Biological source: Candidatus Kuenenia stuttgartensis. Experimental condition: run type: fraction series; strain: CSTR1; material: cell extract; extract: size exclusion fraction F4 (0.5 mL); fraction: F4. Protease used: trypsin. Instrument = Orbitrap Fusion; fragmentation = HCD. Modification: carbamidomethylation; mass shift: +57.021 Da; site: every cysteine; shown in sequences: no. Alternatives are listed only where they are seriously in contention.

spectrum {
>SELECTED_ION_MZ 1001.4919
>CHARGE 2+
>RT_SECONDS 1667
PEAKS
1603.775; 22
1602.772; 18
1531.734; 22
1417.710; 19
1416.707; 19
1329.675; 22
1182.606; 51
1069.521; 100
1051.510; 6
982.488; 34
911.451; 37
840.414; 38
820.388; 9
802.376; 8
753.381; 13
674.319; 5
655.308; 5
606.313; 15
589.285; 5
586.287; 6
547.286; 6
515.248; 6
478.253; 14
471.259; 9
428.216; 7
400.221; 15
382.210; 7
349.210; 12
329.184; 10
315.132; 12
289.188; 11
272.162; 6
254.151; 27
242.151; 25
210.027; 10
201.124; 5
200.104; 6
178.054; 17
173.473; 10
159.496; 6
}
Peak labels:
349.21  y3+ +TTK
478.25  y4+ +E
606.31  y5+ +Q
753.38  y6+ +F
840.41  y7+ +S
911.45  y8+ +A
982.49  y9+ +A
1069.52  y10+ +S
1182.61  y11+ +I
1329.68  y12+ +F
1416.71  y13+ +S
1531.73  y14+ +D
1602.77  y15+ +A
272.16  b3+ +ASL
400.22  b4+ +Q
471.26  b5+ +A
586.29  b6+ +D
820.39  b8+ +SF
589.29  y5-NH3+
1051.51  y10-H2O+
254.15  b3-H2O+
382.21  b4-H2O+
655.31  b7-H2O+
802.38  b8-H2O+
200.10  QA internal
201.12  SL internal
242.15  LQ internal
315.13  QAD internal
329.18  SLQ internal
428.22  LQAD internal
1417.71  y13+ 13C
1603.78  y15+ 13C
Suggested sequence: ASLQADSFISAASFQETTK [99%]
Mods: none | Elemental formula: C87H136N22O32 | Precursor error: +0.1 ppm | Protein: DNA-directed RNA polymerase subunit beta' (rpoC, Q1Q127) | Protein positions: 1287-1305 | Measured neutral mass: 2000.969 Da